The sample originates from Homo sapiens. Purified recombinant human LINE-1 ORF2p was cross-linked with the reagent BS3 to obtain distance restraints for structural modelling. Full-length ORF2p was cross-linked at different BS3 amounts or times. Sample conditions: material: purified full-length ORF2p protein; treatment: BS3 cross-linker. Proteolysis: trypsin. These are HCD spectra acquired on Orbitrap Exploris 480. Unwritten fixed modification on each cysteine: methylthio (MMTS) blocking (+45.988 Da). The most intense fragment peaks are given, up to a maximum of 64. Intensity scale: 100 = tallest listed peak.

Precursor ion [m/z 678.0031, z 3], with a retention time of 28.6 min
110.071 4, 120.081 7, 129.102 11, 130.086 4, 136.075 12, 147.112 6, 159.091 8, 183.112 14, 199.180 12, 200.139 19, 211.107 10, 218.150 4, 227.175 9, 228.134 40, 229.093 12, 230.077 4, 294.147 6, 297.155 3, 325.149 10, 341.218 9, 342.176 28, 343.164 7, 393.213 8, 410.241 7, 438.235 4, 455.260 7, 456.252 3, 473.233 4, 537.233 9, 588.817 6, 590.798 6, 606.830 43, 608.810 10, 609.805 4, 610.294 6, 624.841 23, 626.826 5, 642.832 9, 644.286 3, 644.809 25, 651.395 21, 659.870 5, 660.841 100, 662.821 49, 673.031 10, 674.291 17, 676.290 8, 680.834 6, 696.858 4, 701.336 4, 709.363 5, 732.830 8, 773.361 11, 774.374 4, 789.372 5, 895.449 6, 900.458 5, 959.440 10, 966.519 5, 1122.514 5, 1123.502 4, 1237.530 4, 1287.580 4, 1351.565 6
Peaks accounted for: 110.071 (Imm-H), 129.102 (y1-H2O), 130.086 (y1-NH3), 136.075 (Imm-Y), 147.112 (y1), 159.091 (Imm-W), 200.139 (a2), 211.107 (b2-NH3), 228.134 (b2), 294.147 (y2), 325.149 (b3-NH3), 341.218 (internal-NLL), 342.176 (b3), 438.235 (b4-NH3), 455.260 (b4), 473.233 (y4-CH4SO), 537.233 (y4), 610.294 (y5-CH4SO), 644.286 (y10-CH4SO²⁺), 674.291 (y5), 676.290 (y10²⁺), 709.363 (y6-CH4SO), 732.830 (y11²⁺), 773.361 (y6), 789.372 (y12²⁺), 959.440 (y7), 1237.530 (y9), 1287.580 (y10-CH4SO), 1351.565 (y10)
Possible sequences:
  LNNLLLNDYWVHNEM(ox)K, 99%
Chemical formula: C91H138N24O27S | Mass error: -0.5 ppm | Share of listed intensity explained: 39% | Taxon: Homo sapiens | Stretches of unproven order: L1-N2, D8-Y9, N13-E14